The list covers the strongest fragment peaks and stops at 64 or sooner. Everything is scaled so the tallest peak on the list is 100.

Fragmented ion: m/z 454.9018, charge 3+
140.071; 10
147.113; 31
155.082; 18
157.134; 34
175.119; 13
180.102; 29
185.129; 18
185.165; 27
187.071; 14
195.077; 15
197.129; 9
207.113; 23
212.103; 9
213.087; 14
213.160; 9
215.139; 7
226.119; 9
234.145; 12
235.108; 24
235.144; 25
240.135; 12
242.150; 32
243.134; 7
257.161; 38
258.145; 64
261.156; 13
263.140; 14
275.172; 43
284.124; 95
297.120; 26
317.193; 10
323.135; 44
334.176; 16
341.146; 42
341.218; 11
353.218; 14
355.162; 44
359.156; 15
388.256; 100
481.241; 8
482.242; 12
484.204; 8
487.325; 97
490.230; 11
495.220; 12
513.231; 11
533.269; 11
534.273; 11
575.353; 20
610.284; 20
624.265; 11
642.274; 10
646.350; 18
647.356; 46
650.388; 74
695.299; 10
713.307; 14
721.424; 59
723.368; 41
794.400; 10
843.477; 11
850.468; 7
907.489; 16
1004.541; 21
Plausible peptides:
  ETQPGEAYVIQK	near certain, 99%
Formula: C60H95N15O21
Monoisotopic mass: 1361.6827 Da
Intensity explained: 67%
Bonds covered: 9 of 11
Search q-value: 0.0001
Protein: Microtubule-associated protein 1B (Map1b, P14873)
Location: 866-877
Species: Mus musculus
Precursor neutral mass: 1361.684 Da
Order not fixed by the main ion series: E1-Q3
Explained peaks:
m/z 388.256: y3
m/z 487.325: y4
m/z 284.124: int(PGE)
m/z 650.388: y5
m/z 258.145: y2-17
m/z 721.424: y6
m/z 355.162: int(PGEA)
m/z 275.172: y2
m/z 341.146: b3-18
m/z 257.161: y2-18
m/z 242.150: int(IQ)
m/z 147.113: y1
m/z 185.165: int(VI-28)
m/z 235.144: int(YV-28)
m/z 235.108: int(AY)
m/z 207.113: int(AY-28)
m/z 1004.541: y9
m/z 155.082: int(PG)
m/z 907.489: y8
m/z 334.176: int(AYV)
m/z 359.156: b3
m/z 213.087: b2-18
m/z 713.307: b7
m/z 263.140: int(YV)
m/z 187.071: int(GE)
m/z 495.220: b5-18
m/z 624.265: b6-18
m/z 513.231: b5
m/z 341.218: int(VIQ)
m/z 642.274: b6
m/z 695.299: b7-18
m/z 213.160: int(VI)
m/z 226.119: int(QP)
m/z 850.468: y7

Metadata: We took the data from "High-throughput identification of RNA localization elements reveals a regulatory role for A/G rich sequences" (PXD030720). Species: Mus musculus. Sample conditions: material: RNA pull-down eluate from differentiated neuronal cell lysate; extract: desthiobiotinylated RNA affinity purification. Protease: trypsin. Acquisition was done on Q Exactive HF. These are deconvoluted peaks, so an ion of higher charge, the precursor included, can appear at its 1+ m/z.